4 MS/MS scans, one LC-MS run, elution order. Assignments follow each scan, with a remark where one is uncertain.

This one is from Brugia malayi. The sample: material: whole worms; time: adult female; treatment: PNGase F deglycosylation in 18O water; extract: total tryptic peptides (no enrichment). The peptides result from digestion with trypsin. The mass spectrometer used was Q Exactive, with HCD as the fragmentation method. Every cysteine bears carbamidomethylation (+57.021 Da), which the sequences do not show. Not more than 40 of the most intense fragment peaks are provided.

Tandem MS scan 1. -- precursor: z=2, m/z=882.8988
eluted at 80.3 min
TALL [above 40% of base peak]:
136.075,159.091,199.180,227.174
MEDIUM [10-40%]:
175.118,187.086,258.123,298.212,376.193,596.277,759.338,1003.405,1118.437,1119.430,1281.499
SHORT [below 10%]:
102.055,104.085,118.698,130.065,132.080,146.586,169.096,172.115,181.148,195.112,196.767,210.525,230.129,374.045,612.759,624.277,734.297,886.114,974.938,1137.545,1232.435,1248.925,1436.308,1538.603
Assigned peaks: 175.118 is y1 +R, 376.193 is y3 +SN, 596.277 is y5 +GY, 759.338 is y6 +Y, 1003.405 is y8 +N[Deamidated]E, 1118.437 is y9 +D, 1281.499 is y10 +Y, 734.297 is y11^2 +W, 1538.603 is y12 +A, 227.174 is b2 +LI, 298.212 is b3 +A, 199.180 is a2, 230.129 is int. AW-28, 258.123 is int. AW, 102.055 is imm(E), 136.075 is imm(Y), 159.091 is imm(W)
Best hit: LIAWYDN[Deamidated]EYGYSNR
Match confidence: good
Calculated monoisotopic mass: 1763.7791 Da | Precursor mass error: +2.2 ppm | Backbone bonds with an ion: 9 of 13 | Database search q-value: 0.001 | Residues the ladder does not order: N7-E8, G10-Y11, S12-N13

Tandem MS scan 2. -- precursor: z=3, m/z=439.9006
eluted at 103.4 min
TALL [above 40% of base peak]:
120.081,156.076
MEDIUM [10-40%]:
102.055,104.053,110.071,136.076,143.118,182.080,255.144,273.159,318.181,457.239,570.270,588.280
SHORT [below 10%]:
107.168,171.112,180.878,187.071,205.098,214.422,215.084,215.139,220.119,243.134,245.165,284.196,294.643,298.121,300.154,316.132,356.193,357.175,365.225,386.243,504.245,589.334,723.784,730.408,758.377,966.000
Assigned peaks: 156.076 is y1 +H, 255.144 is y2 +V, 356.193 is y3 +T, 457.239 is y4 +T, 588.280 is y5 +M, 294.643 is y5^2, 758.377 is y7 +GL, 205.098 is b2 +FG, 318.181 is b3 +I, 730.408 is b7, 220.119 is y4-18^2, 570.270 is y5-18, 143.118 is int. GI-28, 171.112 is int. GI, 187.071 is int. EG, 215.139 is int. IE-28, 243.134 is int. IE, 284.196 is int. GII, 300.154 is int. IEG, 102.055 is imm(E), 104.053 is imm(M), 110.071 is imm(H), 120.081 is imm(F)
Best hit: FGIIEGLMTTVH
Match confidence: firm
Calculated monoisotopic mass: 1316.6799 Da | Precursor mass error: +0.1 ppm | Backbone bonds with an ion: 8 of 11 | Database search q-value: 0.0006 | Residues the ladder does not order: F1-G2, I4-E5, G6-L7

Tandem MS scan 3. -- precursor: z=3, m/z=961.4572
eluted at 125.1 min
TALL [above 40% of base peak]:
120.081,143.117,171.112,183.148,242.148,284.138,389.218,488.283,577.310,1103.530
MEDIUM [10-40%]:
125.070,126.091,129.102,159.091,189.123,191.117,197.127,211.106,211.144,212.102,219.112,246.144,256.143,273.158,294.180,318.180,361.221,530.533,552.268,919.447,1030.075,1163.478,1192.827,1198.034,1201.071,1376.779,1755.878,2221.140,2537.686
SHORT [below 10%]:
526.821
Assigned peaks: 294.180 is y2 +FK, 577.310 is y4 +PW, 919.447 is y7 +PNM, 1103.530 is y9 +PS, 552.268 is y9^2, 1198.034 is y21^2, 171.112 is b2 +AV, 242.148 is b3 +A, 389.218 is b4 +F, 488.283 is b5 +V, 129.102 is y1-18, 143.117 is a2, 361.221 is a4, 183.148 is int. PI-28, 191.117 is int. AF-28, 197.127 is int. VP, 211.144 is int. PI, 212.102 is int. PN, 219.112 is int. AF, 256.143 is int. PW-28, 284.138 is int. PW, 318.180 is int. VAF, 120.081 is imm(F), 159.091 is imm(W)
Best hit: AVAFVPISGFN[Deamidated]GDNM[Oxidation]LEPSPNMPWFK
Match confidence: fair
Alternative assignments: AVAFVPISGFNGDN[Deamidated]M[Oxidation]LEPSPNMPWFK [speculative]
Protein match: Elongation factor 1-alpha (Bm5195, A0A1I9G191)

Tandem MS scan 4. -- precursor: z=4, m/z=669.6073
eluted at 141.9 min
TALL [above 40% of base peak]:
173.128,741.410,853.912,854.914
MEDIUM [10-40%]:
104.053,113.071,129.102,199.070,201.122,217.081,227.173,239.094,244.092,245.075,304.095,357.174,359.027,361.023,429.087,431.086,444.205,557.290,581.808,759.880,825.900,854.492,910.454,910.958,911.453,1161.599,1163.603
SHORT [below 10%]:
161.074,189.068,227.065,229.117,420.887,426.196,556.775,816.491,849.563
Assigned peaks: 816.491 is y7, 1161.599 is y10 +SEE, 759.880 is y13^2 +DEL, 853.912 is y15^2 +GM, 910.454 is y16^2 +L, 201.122 is b2 +SL, 444.205 is b4 +QD, 557.290 is b5 +I, 741.410 is b7 +IA, 854.492 is b8 +I, 426.196 is b4-18, 173.128 is a2, 304.095 is int. GMD, 357.174 is int. LQD, 104.053 is imm(M), 910.958 is y16^2+i, 911.453 is y16^2+2i
Best hit: SLQDIIAILGMDELSEEDKLVVSR at M+2
Match confidence: good
Calculated monoisotopic mass: 2672.3942 Da | Backbone bonds with an ion: 9 of 23 | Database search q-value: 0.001 | Protein match: ATP synthase subunit beta (bma-atp-2, A0A0H5SQ34) | Residues the ladder does not order: S1-L2, Q3-D4, I6-A7, G10-M11, D12-L14, S15-E17, D18-R24